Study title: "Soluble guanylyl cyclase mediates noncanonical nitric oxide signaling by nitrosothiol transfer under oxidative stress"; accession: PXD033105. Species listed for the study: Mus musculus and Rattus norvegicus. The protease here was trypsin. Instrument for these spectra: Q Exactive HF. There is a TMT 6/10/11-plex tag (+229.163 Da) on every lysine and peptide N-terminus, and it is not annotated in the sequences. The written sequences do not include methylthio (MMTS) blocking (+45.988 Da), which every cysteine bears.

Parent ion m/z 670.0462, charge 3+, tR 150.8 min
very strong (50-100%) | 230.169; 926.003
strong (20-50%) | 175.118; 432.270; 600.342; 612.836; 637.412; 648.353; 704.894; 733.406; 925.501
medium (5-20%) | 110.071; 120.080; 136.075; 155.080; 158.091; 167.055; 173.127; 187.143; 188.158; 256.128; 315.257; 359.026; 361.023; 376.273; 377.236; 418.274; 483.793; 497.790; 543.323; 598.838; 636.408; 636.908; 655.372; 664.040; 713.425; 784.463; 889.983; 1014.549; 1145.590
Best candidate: FKEMTEALGPGTIR (99%)
PTMs: only the fixed ones | Formula: C84[13C]8H152N20[15N]2O25S | Monoisotopic mass: 2007.1229 Da | Explained intensity: 59% | Bonds covered: 8 of 13 | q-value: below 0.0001 | Precursor neutral mass: 2007.117 Da | Stretches of unproven order: K2-E3, T5-E6, P10-I13
Fragment assignments: 120.080 immonium F | 155.080 int(GP) | 158.091 y1-NH3 | 175.118 y1 | 230.169 cleaved tag | 256.128 int(PGT) | 377.236 b1 | 432.270 b3++ | 497.790 b4++ | 543.323 y5 | 600.342 y6 | 612.836 b6++ | 648.353 b7++ | 664.040 precursor-H2O+++ | 704.894 b8++ | 713.425 y7 | 733.406 b9++ | 784.463 y8 | 1014.549 y10 | 1145.590 y11